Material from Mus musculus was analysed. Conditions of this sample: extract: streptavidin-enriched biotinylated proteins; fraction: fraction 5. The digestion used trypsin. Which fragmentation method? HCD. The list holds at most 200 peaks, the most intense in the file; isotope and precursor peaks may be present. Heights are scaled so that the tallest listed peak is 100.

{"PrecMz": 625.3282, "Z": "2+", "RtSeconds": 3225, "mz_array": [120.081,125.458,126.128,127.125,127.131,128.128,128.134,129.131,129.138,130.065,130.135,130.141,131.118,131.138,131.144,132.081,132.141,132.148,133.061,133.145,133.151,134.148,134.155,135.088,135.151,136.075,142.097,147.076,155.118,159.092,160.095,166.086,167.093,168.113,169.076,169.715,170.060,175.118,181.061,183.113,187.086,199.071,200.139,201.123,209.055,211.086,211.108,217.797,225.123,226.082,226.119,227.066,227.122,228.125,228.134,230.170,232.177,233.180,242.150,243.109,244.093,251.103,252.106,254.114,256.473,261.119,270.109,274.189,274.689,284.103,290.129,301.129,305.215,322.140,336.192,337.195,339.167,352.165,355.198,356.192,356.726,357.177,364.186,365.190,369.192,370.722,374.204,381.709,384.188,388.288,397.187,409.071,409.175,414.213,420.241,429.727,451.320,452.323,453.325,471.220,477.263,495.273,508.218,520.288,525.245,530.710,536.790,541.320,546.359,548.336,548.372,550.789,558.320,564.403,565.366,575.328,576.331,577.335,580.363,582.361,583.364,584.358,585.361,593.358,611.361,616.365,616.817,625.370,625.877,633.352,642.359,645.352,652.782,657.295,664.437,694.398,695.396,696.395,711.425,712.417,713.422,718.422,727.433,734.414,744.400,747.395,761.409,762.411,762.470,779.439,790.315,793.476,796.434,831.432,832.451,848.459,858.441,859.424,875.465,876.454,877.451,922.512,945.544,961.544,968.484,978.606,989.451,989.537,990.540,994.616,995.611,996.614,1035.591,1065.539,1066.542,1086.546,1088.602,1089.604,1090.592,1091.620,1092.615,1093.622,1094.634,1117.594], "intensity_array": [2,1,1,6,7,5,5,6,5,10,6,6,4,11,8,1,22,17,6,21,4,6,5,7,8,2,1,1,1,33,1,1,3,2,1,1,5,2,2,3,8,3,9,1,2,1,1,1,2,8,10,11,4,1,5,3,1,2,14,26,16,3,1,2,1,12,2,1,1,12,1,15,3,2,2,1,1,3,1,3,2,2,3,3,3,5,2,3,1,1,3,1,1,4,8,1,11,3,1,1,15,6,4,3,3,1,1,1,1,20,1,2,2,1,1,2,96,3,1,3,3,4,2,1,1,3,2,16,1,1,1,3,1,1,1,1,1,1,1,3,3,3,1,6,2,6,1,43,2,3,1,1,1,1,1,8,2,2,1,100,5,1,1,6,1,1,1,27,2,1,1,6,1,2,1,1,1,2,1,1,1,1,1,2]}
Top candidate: [TMTpro]-DGVWNLQN (prob. 0.99)
PTMs: a TMTpro tag on the N-terminus | Theoretical neutral mass: 1248.6423 Da | Matched intensity: 67% | Bonds covered: 7 of 7 | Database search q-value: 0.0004 | Protein: Pre-mRNA-processing-splicing factor 8 (Prpf8, Q99PV0) | Position in protein: 1211-1218 | Organism: Mus musculus | Observed mass: 1248.642 Da | Peptide ends: one end was not made by the enzyme
Peak annotations: 876.454 b5 | 576.331 b3 | 762.411 b4 | 159.092 immonium W | 989.537 b6 | 243.109 y2-18 | 132.141 tag reporter | 133.145 tag reporter | 548.336 a3 | 132.148 tag reporter | 244.093 y2-17 | 301.129 internal WN | 477.263 b2 | 242.150 internal LQ | 261.119 y2 | 131.138 tag reporter | 200.139 internal NL-28 | 420.241 b1 | 135.151 tag reporter | 848.459 a5 | 131.144 tag reporter | 127.131 tag reporter | 129.131 tag reporter | 961.544 a6 | 130.141 tag reporter | 734.414 a4 | 130.135 tag reporter | 134.148 tag reporter | 127.125 tag reporter | 877.451 b5 M+1 | 128.128 tag reporter | 228.134 internal NL | 128.134 tag reporter | 129.138 tag reporter | 134.155 tag reporter | 133.151 tag reporter | 414.213 internal WNL | 577.335 b3 M+1 | 305.215 whole tag | 356.192 y3-18 | 1089.604 a7 | 357.177 y3-17 | 744.400 b4-18 | 616.817 precursor-17^2+ | 558.320 b3-18 | 1117.594 b7 | 858.441 b5-18 | 374.204 y3 | 990.540 b6 M+1 | 859.424 b5-17 | 126.128 tag reporter | 657.295 y5-17 | 471.220 y4-17 | 160.095 immonium W M+1